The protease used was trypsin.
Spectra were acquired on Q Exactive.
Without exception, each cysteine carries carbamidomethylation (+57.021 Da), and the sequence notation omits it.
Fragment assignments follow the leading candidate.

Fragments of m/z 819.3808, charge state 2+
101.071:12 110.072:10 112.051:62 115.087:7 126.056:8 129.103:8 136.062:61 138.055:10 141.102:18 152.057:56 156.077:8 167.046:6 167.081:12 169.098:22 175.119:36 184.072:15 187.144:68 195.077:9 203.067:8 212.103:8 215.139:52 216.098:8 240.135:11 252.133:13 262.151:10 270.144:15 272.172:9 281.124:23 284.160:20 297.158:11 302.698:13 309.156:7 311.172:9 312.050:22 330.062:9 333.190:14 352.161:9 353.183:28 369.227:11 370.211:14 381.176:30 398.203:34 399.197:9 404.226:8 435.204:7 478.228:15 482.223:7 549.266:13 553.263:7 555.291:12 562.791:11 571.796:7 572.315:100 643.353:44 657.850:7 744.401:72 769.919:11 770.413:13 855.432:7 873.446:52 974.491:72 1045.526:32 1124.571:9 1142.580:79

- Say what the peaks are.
  - y6, 572.315
- y12, 1142.580
- y8, 744.401
- y10, 974.491
- a2, 187.144
- y9, 873.446
- b2, 215.139
- y7, 643.353
- y1, 175.119
- b4-98, 398.203
- y11, 1045.526
- internal PA, 169.098
- b3-98, 284.160
- internal PA-28, 141.102
- internal PAT, 270.144
- y3, 333.190
- internal PAT-18, 252.133
- y6-17, 555.291
- y12-18^2, 562.791
- internal APA, 240.135
- y2, 262.151
- y12-18, 1124.571
- internal APAA, 311.172
- internal NP, 212.103
- y4, 404.226
- y9-18, 855.432
- y12^2, 571.796

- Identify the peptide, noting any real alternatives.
  TLS[Phospho]NPATETAPAAASR (prob. 0.98)

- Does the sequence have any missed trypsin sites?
  The peptide contains none.

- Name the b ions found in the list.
  b2.

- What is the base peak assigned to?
  The ion at m/z 572.315 is y6, corresponding to the last 6 residues (PAAASR), charge 1+.